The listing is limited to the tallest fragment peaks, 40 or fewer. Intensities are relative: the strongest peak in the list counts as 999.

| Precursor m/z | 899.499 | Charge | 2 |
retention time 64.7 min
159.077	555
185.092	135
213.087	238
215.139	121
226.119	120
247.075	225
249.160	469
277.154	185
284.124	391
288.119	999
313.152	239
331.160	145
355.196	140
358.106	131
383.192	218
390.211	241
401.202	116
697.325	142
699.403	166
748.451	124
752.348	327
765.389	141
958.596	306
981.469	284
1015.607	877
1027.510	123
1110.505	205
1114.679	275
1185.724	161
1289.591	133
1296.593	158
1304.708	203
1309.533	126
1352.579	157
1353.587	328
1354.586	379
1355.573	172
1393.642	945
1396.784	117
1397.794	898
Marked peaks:
m/z 748.45: y6
m/z 958.60: y8
m/z 1015.61: y9
m/z 1114.68: y10
m/z 1185.72: y11
m/z 1397.79: y13
m/z 699.40: y13 2+
m/z 159.08: b2
m/z 288.12: b3
m/z 401.20: b4
m/z 383.19: b4-H2O
m/z 185.09: int(PD-CO)
m/z 213.09: int(PD)
m/z 284.12: int(PDA)
Possible sequences:
#1 SAELPDAVGPIVQLQEK(+4.03) | 99%
Mods: a SILAC label on K17 | Formula: C79H128[2H]4N20O27 | Bonds covered: 8 of 16 | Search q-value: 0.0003 | Order not shown by the fragments: S1-A2, P5-D6, P10-I11, V12-K17

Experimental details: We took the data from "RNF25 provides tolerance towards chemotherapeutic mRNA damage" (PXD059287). Sample source (organism): Homo sapiens. The study asks how cells tolerate RNA damage caused by the chemotherapeutic nucleoside analogue azacytidine, and identifies RNF25 as a resistance factor and GCN1/GCN2 as mediators of the integrated stress response. Triple-SILAC-labelled HAP1 cells of different genotypes (control AAVS, RNF25, GCN1 or GCN2 knockout) were treated with cytidine or azacytidine for 4 hours. Labels were pooled, and ubiquitylome (diGly) and phosphoproteome enrichments were analysed. Experimental condition: strain: HAP1; material: cells; dose: 5 µM; time: 4 hours; extract: diGly (ubiquitin remnant) peptide enrichment. Proteolytic enzyme: trypsin. Fragmentation was carried out by HCD, with Q Exactive Plus as the instrument.